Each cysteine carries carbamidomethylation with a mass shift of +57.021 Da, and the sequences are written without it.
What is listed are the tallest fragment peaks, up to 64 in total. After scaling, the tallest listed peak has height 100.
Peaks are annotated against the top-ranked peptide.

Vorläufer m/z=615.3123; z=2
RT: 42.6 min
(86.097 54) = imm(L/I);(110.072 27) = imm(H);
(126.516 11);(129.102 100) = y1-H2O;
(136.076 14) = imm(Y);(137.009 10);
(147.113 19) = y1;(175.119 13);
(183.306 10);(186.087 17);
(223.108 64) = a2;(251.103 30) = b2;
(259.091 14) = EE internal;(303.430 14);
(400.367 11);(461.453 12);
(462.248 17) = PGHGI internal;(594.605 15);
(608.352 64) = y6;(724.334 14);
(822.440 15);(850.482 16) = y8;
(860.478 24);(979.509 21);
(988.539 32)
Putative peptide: SYEEIPGHGIK
P(correct): 90%
Also possible: nothing close
Modifications: none
Chemical formula: C55H84N14O18
Monoisotopic mass: 1228.6088 Da
Error: +1.0 ppm
Explained intensity: 66%
Bond coverage: 4 of 10
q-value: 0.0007
Protein match: Cd(2+)-exporting ATPase (BATR1942_14705, A0ABM5M105)
Organism: Bacillus atrophaeus
Measured neutral mass: 1228.610 Da
Stretches of unproven order: S1-Y2, E4-I5, P6-I10

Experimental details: This sample is of Bacillus atrophaeus ATCC 9372 origin. Experimental condition: strain: ATCC 9372; material: spores; extract: SDS-PAGE single band, trypsin digest. Enzyme: trypsin. MS used: Q Exactive HF.